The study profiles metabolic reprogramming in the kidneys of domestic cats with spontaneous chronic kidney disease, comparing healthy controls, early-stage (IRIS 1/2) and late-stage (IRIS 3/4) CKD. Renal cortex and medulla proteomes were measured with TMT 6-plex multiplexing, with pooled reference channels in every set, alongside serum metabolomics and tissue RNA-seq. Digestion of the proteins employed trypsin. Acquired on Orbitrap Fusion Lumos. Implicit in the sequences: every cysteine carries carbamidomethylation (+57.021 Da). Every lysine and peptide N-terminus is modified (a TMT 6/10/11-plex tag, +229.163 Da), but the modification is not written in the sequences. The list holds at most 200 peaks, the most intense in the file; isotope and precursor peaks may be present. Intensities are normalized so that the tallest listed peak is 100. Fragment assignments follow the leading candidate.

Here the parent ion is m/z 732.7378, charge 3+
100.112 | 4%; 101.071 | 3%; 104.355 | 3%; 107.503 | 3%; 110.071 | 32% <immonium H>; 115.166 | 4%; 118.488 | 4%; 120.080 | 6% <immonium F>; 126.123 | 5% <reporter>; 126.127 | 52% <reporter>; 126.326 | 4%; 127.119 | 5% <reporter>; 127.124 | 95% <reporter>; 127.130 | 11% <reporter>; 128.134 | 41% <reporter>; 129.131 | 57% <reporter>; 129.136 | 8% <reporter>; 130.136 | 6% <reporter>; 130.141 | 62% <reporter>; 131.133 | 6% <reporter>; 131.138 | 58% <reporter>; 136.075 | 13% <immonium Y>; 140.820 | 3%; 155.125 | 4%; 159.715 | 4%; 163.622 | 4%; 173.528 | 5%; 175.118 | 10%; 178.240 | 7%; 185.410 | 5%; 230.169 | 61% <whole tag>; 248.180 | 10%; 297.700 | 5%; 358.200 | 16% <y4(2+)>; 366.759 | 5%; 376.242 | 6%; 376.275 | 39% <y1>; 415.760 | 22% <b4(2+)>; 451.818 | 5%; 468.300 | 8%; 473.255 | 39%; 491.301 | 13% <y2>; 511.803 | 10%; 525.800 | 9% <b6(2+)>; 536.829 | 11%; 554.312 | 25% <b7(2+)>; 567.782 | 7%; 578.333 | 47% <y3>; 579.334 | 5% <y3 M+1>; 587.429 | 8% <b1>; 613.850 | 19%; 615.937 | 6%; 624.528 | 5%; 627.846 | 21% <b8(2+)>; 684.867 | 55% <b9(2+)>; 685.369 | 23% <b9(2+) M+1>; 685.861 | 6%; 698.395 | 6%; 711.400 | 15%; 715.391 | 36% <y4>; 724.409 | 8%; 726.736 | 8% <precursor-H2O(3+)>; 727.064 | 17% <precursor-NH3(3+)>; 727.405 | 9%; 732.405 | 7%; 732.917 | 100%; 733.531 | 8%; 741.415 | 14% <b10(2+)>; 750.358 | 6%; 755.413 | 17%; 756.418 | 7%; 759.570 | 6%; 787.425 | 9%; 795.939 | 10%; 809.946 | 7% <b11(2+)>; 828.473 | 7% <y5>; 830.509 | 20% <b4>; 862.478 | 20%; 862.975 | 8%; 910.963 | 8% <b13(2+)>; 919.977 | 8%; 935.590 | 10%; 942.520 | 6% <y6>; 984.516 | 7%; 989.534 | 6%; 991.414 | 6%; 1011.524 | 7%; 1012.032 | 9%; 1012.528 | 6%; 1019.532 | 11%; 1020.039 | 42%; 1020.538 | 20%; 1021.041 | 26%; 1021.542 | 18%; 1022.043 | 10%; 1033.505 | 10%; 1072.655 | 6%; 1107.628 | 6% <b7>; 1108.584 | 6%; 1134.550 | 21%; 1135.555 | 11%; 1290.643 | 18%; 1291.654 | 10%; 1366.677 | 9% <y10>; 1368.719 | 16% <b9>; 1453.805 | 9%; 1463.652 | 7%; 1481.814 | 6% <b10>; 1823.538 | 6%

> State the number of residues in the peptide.
Length: 14 residues.

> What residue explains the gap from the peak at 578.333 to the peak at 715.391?
Taking the difference yields 137.058, in agreement with histidine (H), residue mass 137.059.

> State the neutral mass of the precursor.
2195.192 Da, the result of (m/z minus 1.00728) times 3.

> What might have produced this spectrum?
KGAN(+0.98)GYGFNLHSDK 0.98

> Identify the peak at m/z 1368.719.
m/z 1368.719 is assigned as b9, that is, the first 9 residues (KGANGYGFN), charge 1+.